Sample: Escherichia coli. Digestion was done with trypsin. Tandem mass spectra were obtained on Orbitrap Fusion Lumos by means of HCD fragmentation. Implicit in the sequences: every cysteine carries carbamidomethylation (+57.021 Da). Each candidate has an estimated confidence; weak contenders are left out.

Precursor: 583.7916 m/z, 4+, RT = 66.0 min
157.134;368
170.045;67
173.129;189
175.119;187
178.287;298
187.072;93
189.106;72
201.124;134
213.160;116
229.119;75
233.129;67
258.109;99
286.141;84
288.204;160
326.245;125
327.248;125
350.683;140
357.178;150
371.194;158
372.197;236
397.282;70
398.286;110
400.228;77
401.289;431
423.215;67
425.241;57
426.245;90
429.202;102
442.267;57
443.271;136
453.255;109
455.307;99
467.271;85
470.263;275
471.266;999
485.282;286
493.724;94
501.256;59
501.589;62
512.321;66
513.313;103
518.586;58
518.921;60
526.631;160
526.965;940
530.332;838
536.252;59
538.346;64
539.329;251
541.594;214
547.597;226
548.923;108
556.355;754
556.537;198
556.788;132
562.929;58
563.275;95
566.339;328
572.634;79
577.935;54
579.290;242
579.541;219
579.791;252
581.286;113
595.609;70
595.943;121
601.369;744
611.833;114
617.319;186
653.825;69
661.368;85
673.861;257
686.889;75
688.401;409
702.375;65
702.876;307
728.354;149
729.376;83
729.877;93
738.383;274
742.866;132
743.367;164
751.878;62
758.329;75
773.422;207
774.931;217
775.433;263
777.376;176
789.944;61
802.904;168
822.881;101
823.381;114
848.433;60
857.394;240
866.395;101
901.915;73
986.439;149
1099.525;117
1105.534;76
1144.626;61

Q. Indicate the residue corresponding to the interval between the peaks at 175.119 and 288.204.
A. Subtraction gives 113.085, which matches the residue mass of leucine or isoleucine (L/I) (113.084).

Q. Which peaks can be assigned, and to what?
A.
175.119 → y1+
288.204 → y2+
401.289 → y3+
423.215 → b3+
429.202 → b7++
493.724 → b8++
512.321 → y4-H2O+
530.332 → y4+
548.923 → b13+++
563.275 → b5-H2O+
577.935 → b14+++
579.290 → parent-H2O++++
579.541 → parent-NH3++++
579.791 → parent-NH3++++ isotope
581.286 → b5+
601.369 → y5+
617.319 → y10++
673.861 → y11++
688.401 → y6+
728.354 → b6+
729.376 → y12-H2O++
729.877 → y12-H2O++ isotope
738.383 → y12++
742.866 → b12++
743.367 → b12++ isotope
802.904 → y13++
822.881 → b13++
823.381 → b13++ isotope
848.433 → y7+
857.394 → b7+
866.395 → b14++
901.915 → b15++
986.439 → b8+
1099.525 → b9+
1105.534 → y9+

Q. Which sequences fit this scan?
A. VWHSAFEELKEQCSAELLR
Probability: 99%
Also possible: -

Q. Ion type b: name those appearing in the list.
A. b3, b5, b6, b7, b8, b9, b12, b13, b14 and b15.

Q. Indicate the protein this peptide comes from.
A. Iron-sulfur cluster carrier protein (mrp, P0AF08), residues 58 to 76.

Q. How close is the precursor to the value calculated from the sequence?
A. Error in ppm: +2.4 (calculated m/z 583.7902).